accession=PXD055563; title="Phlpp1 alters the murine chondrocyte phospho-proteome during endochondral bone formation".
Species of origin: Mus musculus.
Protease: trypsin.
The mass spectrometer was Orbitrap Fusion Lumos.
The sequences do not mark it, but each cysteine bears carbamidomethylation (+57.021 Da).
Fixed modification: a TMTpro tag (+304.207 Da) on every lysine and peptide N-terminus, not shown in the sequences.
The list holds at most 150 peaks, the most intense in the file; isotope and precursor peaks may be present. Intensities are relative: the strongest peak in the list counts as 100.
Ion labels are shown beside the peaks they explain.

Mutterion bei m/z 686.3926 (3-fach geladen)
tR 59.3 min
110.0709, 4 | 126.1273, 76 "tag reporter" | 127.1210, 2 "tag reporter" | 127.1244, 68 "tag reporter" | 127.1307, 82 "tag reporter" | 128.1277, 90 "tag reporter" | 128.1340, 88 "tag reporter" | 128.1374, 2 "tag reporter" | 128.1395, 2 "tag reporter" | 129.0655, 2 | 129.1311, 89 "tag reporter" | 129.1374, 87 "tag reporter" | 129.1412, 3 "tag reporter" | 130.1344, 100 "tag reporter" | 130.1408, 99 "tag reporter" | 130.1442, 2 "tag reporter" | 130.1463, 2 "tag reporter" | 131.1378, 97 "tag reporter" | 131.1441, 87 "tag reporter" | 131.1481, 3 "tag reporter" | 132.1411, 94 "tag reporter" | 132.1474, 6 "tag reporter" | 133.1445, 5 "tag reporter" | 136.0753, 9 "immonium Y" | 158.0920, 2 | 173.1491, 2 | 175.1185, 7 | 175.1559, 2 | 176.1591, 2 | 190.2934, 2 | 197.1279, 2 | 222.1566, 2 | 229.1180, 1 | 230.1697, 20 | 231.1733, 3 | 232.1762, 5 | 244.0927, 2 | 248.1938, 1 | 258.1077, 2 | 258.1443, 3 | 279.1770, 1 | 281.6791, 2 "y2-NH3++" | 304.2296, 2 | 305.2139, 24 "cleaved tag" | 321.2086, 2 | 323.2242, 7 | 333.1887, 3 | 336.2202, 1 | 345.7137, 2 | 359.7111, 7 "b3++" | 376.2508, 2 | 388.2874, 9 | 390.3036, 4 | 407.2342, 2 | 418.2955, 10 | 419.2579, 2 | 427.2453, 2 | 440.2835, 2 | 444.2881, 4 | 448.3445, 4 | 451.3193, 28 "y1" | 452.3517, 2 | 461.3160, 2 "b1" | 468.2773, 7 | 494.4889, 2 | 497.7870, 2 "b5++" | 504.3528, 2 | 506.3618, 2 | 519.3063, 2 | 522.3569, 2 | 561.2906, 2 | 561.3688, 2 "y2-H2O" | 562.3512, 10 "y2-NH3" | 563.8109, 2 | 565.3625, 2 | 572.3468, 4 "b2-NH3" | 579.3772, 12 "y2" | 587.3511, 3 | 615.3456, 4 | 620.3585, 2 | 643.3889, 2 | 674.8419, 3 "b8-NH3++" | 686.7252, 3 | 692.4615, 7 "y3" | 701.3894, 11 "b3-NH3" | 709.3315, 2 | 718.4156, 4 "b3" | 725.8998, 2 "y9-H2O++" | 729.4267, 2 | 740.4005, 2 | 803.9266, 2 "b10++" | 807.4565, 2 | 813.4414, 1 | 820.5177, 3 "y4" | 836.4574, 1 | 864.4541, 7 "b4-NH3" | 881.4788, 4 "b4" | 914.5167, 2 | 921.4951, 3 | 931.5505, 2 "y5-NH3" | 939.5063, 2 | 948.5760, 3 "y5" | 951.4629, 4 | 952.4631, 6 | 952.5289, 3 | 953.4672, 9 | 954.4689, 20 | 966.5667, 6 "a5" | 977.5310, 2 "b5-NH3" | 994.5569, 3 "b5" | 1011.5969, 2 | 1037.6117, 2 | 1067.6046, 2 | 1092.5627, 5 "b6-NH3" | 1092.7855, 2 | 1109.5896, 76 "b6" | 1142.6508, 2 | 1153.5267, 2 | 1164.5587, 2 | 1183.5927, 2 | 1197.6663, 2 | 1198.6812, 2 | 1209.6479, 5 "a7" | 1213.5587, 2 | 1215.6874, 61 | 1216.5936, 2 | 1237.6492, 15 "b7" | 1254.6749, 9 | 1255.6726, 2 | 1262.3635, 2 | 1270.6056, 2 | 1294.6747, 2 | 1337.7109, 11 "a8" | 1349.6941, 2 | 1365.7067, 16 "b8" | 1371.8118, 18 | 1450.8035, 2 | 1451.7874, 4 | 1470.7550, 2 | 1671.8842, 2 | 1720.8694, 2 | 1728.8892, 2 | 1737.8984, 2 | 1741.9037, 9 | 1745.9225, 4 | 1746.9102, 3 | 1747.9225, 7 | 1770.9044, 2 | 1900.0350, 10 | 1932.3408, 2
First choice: RQEYLDQQLQK, 0.99
Mods: only the fixed ones
Theoretical neutral mass: 2056.1562 Da
Cleavages seen: 9 of 10
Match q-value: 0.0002
Protein match: Kinesin family member 13B (Kif13b, A0A286YCV9)
Protein's organism: Mus musculus
Residues the ladder does not order: Q2-E3